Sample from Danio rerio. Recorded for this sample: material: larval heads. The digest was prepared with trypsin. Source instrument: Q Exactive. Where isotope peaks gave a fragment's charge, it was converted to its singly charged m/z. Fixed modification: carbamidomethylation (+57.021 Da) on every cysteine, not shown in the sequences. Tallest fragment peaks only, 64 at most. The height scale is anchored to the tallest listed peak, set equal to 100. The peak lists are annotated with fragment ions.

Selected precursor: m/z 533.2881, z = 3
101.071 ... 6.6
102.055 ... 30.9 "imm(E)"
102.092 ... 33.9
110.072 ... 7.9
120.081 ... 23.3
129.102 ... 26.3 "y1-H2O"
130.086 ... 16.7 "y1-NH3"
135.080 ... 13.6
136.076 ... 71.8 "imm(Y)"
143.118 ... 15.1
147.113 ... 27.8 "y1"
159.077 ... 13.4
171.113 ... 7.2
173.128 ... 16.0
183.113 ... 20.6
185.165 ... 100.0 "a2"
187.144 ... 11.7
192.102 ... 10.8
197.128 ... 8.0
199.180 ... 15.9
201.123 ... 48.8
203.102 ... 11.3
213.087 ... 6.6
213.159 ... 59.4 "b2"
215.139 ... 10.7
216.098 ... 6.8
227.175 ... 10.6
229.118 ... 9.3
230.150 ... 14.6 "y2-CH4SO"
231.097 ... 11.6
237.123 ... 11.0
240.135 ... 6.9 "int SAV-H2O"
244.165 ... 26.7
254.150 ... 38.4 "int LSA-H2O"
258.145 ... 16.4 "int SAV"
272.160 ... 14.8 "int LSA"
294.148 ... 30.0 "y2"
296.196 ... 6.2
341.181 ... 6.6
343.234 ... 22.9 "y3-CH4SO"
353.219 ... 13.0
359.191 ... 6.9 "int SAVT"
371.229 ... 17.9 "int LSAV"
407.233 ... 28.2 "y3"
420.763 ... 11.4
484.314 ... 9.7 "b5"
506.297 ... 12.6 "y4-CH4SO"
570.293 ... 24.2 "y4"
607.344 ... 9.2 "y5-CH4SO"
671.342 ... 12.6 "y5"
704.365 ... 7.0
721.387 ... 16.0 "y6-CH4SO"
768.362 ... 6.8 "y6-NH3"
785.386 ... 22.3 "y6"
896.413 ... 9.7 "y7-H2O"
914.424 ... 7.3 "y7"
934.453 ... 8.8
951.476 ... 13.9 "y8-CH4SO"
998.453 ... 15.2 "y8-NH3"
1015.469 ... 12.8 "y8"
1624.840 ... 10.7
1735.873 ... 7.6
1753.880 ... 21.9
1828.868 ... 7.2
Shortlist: {"VLLSAVTENTYLM[Oxidation]K": 0.99}
PTMs: oxidation on M13; Error: -0.5 ppm; Cleavages seen: 10 of 13; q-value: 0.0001; Precursor neutral mass: 1596.842 Da; Order not fixed by the main ion series: V1-L2, L3-A5